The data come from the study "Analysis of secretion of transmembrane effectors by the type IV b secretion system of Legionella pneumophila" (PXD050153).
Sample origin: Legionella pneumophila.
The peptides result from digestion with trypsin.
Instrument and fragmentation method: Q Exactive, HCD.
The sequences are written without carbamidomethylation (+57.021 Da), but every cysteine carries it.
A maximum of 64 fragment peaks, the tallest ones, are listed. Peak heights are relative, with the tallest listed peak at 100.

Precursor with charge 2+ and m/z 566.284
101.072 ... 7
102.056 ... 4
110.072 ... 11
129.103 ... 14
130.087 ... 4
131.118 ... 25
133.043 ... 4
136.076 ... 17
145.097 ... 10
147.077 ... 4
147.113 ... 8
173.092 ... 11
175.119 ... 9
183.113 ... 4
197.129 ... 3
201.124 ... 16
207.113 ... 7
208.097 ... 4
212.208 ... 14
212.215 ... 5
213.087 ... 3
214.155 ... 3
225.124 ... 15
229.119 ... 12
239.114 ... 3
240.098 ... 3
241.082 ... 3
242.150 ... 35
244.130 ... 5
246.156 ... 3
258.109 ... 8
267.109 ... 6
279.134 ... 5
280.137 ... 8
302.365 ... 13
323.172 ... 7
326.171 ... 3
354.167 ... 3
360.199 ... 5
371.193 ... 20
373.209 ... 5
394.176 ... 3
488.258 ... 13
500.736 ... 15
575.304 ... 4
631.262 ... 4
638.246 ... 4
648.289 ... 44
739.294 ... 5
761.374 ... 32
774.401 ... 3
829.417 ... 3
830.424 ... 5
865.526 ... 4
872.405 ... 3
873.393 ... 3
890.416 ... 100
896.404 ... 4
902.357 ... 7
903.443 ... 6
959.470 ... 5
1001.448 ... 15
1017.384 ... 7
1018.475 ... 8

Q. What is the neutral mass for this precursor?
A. It comes to 1130.553 Da, via (m/z − 1.00728) × 2.

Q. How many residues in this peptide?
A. The peptide has 9 residues.

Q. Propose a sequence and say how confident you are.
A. IQEICQNAR (0.99)

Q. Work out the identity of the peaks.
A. 175.119 y1 | 246.156 y2 | 360.199 y3 | 488.258 y4 | 648.289 y5 | 761.374 y6 | 890.416 y7 | 1018.475 y8 | 242.150 b2 | 371.193 b3 | 631.262 y5-NH3 | 872.405 y7-H2O | 873.393 y7-NH3 | 1001.448 y8-NH3 | 500.736 y8-H2O++ | 225.124 b2-NH3 | 354.167 b3-NH3 | 214.155 a2 | 240.098 internal-QE-H2O | 258.109 internal-QE | 101.072 imm(Q) | 102.056 imm(E) | 133.043 imm(C(cam))

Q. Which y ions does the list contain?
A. y1, y2, y3, y4, y5, y6, y7 and y8.